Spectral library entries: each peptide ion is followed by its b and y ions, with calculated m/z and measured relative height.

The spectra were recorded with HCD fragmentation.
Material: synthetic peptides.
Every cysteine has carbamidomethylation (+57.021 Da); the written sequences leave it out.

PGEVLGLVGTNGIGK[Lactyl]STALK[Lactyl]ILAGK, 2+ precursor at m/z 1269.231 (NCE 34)
```text
147.113[29] = y1,
155.081[25] = b2,
204.134[22] = y2,
275.171[14] = y3,
284.124[100] = b3,
383.193[68] = b4,
388.255[21] = y4,
496.277[23] = b5,
501.340[18] = y5,
553.298[22] = b6,
666.382[39] = b7,
701.456[20] = y6,
765.451[18] = b8,
1330.794[16] = y12
```

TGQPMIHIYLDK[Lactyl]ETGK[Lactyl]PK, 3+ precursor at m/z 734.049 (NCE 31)
```text
147.113[18] = y1,
159.076[33] = b2,
244.166[46] = y2,
287.135[100] = b3,
301.679[2] = y5++,
383.189[1] = b7++,
444.282[9] = y3,
501.303[9] = y4,
521.263[2] = b9++,
580.314[1] = y9++,
602.351[23] = y5,
628.312[1] = b6,
718.388[3] = y11++,
731.393[13] = y6,
765.371[2] = b7,
786.917[7] = y12++,
843.459[6] = y13++,
878.455[7] = b8,
908.979[2] = y14++,
931.509[4] = y7,
957.506[18] = y15++,
978.990[4] = b16++,
1041.519[5] = b9,
1046.536[17] = y8,
1050.046[10] = y17++,
1159.620[7] = y9,
1269.630[2] = b11,
1322.684[11] = y10,
1435.768[7] = y11,
1816.951[1] = y14
```

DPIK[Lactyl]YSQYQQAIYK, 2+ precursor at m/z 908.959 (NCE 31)
```text
147.113[40] = y1,
213.087[72] = b2,
310.176[71] = y2,
326.171[68] = b3,
423.260[29] = y3,
494.297[39] = y4,
521.272[1] = y8++,
526.287[100] = b4,
534.256[6] = b8++,
598.285[1] = b9++,
622.356[19] = y5,
662.314[1] = b10++,
689.350[37] = b5,
697.833[2] = b11++,
750.414[24] = y6,
776.383[6] = b6,
802.920[1] = y12++,
851.446[3] = y13++,
913.478[30] = y7,
1041.536[22] = y8,
1067.504[5] = b8,
1128.568[98] = y9,
1195.563[3] = b9,
1291.632[87] = y10,
1323.622[1] = b10,
1394.659[1] = b11,
1491.748[34] = y11,
1507.743[2] = b12,
1604.832[1] = y12
```

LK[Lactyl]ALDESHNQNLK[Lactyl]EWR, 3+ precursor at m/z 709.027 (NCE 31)
```text
175.119[100] = y1,
193.126[2] = b3++,
314.207[34] = b2,
361.198[13] = y2,
385.245[8] = b3,
483.748[5] = b8++,
490.241[16] = y3,
498.329[1] = b4,
648.826[3] = y9++,
661.820[3] = b11++,
692.342[27] = y10++,
756.863[14] = y11++,
803.441[2] = y5,
829.430[2] = b7,
870.919[23] = y13++,
906.437[66] = y14++,
917.484[19] = y6,
1006.495[23] = y15++,
1159.585[8] = y8
```

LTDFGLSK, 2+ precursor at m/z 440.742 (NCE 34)
```text
147.113[21] = y1,
215.139[34] = b2,
234.145[100] = y2,
330.166[4] = b3,
347.229[30] = y3,
404.250[60] = y4,
534.256[10] = b5,
551.319[88] = y5,
666.346[89] = y6,
767.393[88] = y7
```

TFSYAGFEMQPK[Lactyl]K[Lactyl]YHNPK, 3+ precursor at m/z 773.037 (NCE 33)
```text
147.113[11] = y1,
244.166[24] = y2,
249.123[36] = b2,
336.155[11] = b3,
358.208[12] = y3,
495.267[11] = y4,
578.311[17] = y8++,
658.331[12] = y5,
772.382[14] = y11++,
858.447[15] = y6,
874.427[10] = y13++,
909.946[10] = y14++,
991.477[5] = y15++,
1058.563[6] = y7,
1155.616[100] = y8,
1283.674[7] = y9,
1414.715[9] = y10,
1543.757[7] = y11
```

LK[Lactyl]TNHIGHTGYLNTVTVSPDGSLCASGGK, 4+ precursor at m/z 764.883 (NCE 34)
```text
147.113[20] = y1,
204.134[5] = y2,
261.156[17] = y3,
314.207[30] = b2,
333.682[4] = b5++,
348.188[31] = y4,
415.255[7] = b3,
418.735[1] = b7++,
419.225[27] = y5,
432.223[1] = b11+++,
487.264[6] = b8++,
507.932[11] = b13+++,
529.298[3] = b4,
537.788[6] = b9++,
541.614[11] = b14+++,
566.299[23] = b10++,
608.320[9] = b16+++,
647.831[57] = b11++,
666.357[16] = b5,
704.373[51] = b12++,
717.848[1] = y15++,
761.394[100] = b13++,
779.441[17] = b6,
811.918[67] = b14++,
836.393[10] = y9,
861.452[13] = b15++,
911.976[9] = b16++,
961.510[2] = b17++,
973.521[14] = b8,
1005.026[2] = b18++,
1074.569[7] = b9,
1131.591[6] = b10,
1139.577[2] = b21++,
1294.654[19] = b11,
1407.738[15] = b12,
1521.781[5] = b13
```

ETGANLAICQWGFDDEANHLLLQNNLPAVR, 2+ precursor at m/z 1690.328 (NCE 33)
```text
175.119[40] = y1,
274.187[5] = y2,
288.119[3] = b3,
345.224[6] = y3,
359.156[4] = b4,
442.277[100] = y4,
473.199[7] = b5,
555.361[23] = y5,
586.283[14] = b6,
657.320[21] = b7,
669.404[18] = y6,
770.404[7] = b8,
783.447[42] = y7,
911.506[53] = y8,
1024.590[50] = y9,
1137.674[45] = y10,
1250.758[23] = y11,
1387.817[17] = y12,
1501.860[9] = y13,
1572.897[8] = y14,
1701.939[8] = y15,
1816.966[9] = y16,
1931.993[4] = y17
```

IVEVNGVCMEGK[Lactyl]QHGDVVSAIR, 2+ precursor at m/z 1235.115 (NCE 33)
```text
175.119[50] = y1,
213.160[71] = b2,
288.203[14] = y2,
342.202[81] = b3,
359.240[19] = y3,
446.272[58] = y4,
545.341[31] = y5,
555.314[10] = b5,
612.335[22] = b6,
644.409[82] = y6,
759.436[20] = y7,
816.457[94] = y8,
953.516[98] = y9,
1081.575[47] = y10,
1281.691[18] = y11,
1338.712[100] = y12,
1467.755[44] = y13,
1598.796[34] = y14
```

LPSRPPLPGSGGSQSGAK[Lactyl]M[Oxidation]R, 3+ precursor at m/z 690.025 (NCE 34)
```text
175.119[55] = y1,
211.144[11] = b2,
276.169[8] = b5++,
297.157[5] = y4++,
298.176[5] = b3,
322.154[11] = y2,
324.695[11] = b6++,
369.184[4] = y6++,
381.237[5] = b7++,
429.763[4] = b8++,
454.277[17] = b4,
458.274[6] = b9++,
522.270[12] = y3,
551.330[5] = b5,
558.812[4] = b12++,
593.308[13] = y4,
648.383[41] = b6,
650.329[44] = y5,
654.304[38] = y13++,
737.361[63] = y6,
761.467[100] = b7,
807.899[10] = y16++,
865.420[21] = y7,
915.541[9] = b9,
929.465[21] = y18++,
952.452[15] = y8,
977.992[37] = y19++,
1009.473[13] = y9,
1059.595[8] = b11,
1066.495[11] = y10,
1116.616[11] = b12,
1153.527[5] = y11,
1203.648[8] = b13,
1210.548[11] = y12,
1307.601[9] = y13,
1331.707[3] = b14
```

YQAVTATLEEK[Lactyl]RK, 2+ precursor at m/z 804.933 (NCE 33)
```text
147.113[6] = y1,
292.129[82] = b2,
303.214[4] = y2,
363.166[77] = b3,
462.235[6] = b4,
488.277[2] = y7++,
503.330[11] = y3,
563.282[2] = b5,
574.320[9] = y9++,
623.854[4] = y10++,
632.373[10] = y4,
659.372[11] = y11++,
723.402[5] = y12++,
761.415[15] = y5,
874.499[17] = y6,
975.547[42] = y7,
1046.584[36] = y8,
1147.632[100] = y9,
1246.700[35] = y10,
1317.737[72] = y11
```